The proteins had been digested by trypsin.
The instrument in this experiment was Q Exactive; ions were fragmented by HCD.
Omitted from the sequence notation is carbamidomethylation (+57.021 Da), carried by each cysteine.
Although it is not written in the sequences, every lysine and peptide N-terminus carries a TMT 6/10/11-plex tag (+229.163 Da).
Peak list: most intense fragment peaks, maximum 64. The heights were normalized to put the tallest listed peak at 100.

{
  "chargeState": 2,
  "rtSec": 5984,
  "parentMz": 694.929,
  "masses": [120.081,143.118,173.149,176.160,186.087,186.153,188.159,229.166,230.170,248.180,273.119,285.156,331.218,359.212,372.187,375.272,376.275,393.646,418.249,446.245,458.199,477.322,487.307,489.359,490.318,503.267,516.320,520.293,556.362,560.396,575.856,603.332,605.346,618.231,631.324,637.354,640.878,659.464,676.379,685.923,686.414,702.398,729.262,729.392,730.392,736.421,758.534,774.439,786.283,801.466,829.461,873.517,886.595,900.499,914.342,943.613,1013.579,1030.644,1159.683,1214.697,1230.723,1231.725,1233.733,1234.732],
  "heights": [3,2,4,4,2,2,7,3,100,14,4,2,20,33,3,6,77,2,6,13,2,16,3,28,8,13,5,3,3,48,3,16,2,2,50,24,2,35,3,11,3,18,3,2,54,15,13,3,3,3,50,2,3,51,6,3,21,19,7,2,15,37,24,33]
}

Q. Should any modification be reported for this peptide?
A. No modification to report.

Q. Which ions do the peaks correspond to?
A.
376.275  y1 +K
489.359  y2 +I
560.396  y3 +A
659.464  y4 +V
758.534  y5 +V
886.595  y6 +Q
943.613  y7 +G
1030.644  y8 +S
359.212  b1 +E
446.245  b2 +S
503.267  b3 +G
631.324  b4 +Q
730.392  b5 +V
829.461  b6 +V
900.499  b7 +A
1013.579  b8 +I
331.218  a1
418.249  a2
603.332  a4
702.398  a5
801.466  a6
685.923  precursor-18^2
686.414  precursor-17^2
186.087  internal GQ
273.119  internal SGQ
285.156  internal GQV
372.187  internal SGQV
230.170  intact tag

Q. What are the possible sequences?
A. ESGQVVAIK (confident, 99%)

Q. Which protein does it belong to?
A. Serine/threonine-protein kinase 3 (STK3, Q13188), residues 48 to 56.

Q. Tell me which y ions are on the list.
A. y1, y2, y3, y4, y5, y6, y7 and y8.

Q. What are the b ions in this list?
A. b1, b2, b3, b4, b5, b6, b7 and b8.

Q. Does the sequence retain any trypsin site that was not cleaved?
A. Count: 0.